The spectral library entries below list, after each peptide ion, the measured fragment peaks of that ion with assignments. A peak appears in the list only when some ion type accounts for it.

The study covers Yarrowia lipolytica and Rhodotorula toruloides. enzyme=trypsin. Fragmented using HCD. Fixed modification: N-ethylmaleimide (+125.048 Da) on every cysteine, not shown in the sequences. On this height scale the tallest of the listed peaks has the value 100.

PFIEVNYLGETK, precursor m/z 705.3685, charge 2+
120.080	6 (F immonium)
129.102	3 (y1-H2O)
130.086	2 (y1-NH3)
136.075	2 (Y immonium)
147.112	4 (y1)
215.139	2 (int IE-CO)
217.133	87 (a2)
230.149	2 (y2-H2O)
233.165	8 (int FI-CO)
243.134	5 (int IE)
245.128	90 (b2)
248.160	16 (y2)
261.159	4 (int FI)
278.113	2 (int NY)
325.150	2 (int EVN-H2O)
342.203	2 (int IEV)
343.161	2 (int EVN)
358.213	19 (b3)
359.192	2 (y3-H2O)
390.202	4 (int FIE)
391.198	3 (int NYL)
416.214	1 (y4-H2O)
434.225	25 (y4)
459.261	4 (a4)
487.255	23 (b4)
506.225	3 (int EVNY)
547.309	15 (y5)
558.329	3 (a5)
586.323	7 (b5)
683.341	2 (b6-NH3)
696.365	4 (precursor-H2O++)
700.366	3 (b6)
710.372	14 (y6)
806.402	1 (y7-H2O)
807.387	2 (y7-NH3)
824.414	38 (y7)
863.429	5 (b7)
905.472	2 (y8-H2O)
923.483	43 (y8)
1034.514	9 (y9-H2O)
1035.497	2 (y9-NH3)
1052.524	79 (y9)
1147.596	4 (y10-H2O)
1148.579	2 (y10-NH3)
1162.579	2 (b10)
1165.608	100 (y10)
1294.664	2 (y11-H2O)
1312.675	38 (y11)
How sure: confident

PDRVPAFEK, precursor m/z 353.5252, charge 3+
120.080	100 (F immonium)
129.101	69 (y1-H2O)
130.085	59 (y1-NH3)
141.101	10 (int PA-CO)
147.112	57 (y1)
169.096	16 (int PA)
185.095	30 (b3++)
213.087	7 (b2)
234.631	19 (b4++)
249.122	8 (int FE-CO)
258.143	32 (y2-H2O)
272.135	10 (int DR)
276.154	26 (y2)
277.118	9 (int FE)
283.156	23 (b5++)
296.159	9 (y5++)
316.165	9 (int PAF)
318.676	20 (b6++)
369.187	64 (b3)
371.202	10 (int DRV)
392.209	8 (b7++)
423.222	31 (y3)
423.745	25 (y7++)
440.260	22 (a4)
468.256	52 (b4)
481.257	81 (y8++)
494.260	25 (y4)
591.312	25 (y5)
636.345	77 (b6)
672.376	7 (y6-H2O)
755.415	15 (a7)
783.415	24 (b7)
How sure: confident

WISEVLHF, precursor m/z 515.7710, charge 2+
110.071	8 (H immonium)
120.080	3 (F immonium)
159.091	19 (W immonium)
251.150	3 (int LH)
272.176	89 (a2)
285.135	3 (y2-H2O)
300.171	15 (b2)
303.145	28 (y2)
316.151	4 (int SEV)
350.218	2 (int VLH)
416.230	9 (y3)
506.762	2 (precursor-H2O++)
507.259	26 (precursor-NH3++)
626.326	2 (y5-H2O)
644.343	8 (y5)
713.366	7 (y6-H2O)
731.374	100 (y6)
844.458	20 (y7)
How sure: confident

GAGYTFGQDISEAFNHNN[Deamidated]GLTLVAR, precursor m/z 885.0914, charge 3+
120.081	4 (F immonium)
136.076	14 (Y immonium)
175.119	3 (y1)
186.087	5 (b3)
304.132	4 (int GYT-H2O)
321.157	17 (a4)
322.141	4 (int GYT)
348.156	3 (int EAF)
349.152	5 (b4)
422.205	7 (a5)
432.189	4 (b5-H2O)
448.184	3 (int FGQD)
450.200	7 (b5)
569.274	3 (a6)
579.260	8 (b6-H2O)
597.268	3 (b6)
605.323	3 (y11++)
678.853	3 (y12++)
714.374	9 (y13++)
729.464	16 (y7)
822.415	26 (y15++)
823.404	4 (y22+++)
844.496	7 (y8)
878.952	13 (y16++)
879.098	14 (precursor-H2O+++)
927.948	3 (y17-NH3++)
936.471	27 (y17++)
958.535	9 (y9)
991.989	6 (y18-NH3++)
1000.502	12 (y18++)
1020.007	4 (y19-H2O++)
1020.496	12 (y19-NH3++)
1029.011	100 (y19++)
1094.030	8 (y20-NH3++)
1095.594	6 (y10)
1102.545	79 (y20++)
1144.054	4 (y21-H2O++)
1144.557	7 (y21-NH3++)
1153.069	72 (y21++)
1209.634	4 (y11)
1263.108	4 (y23++)
1356.699	4 (y12)
1427.730	5 (y13)
1643.813	3 (y15)
How sure: confident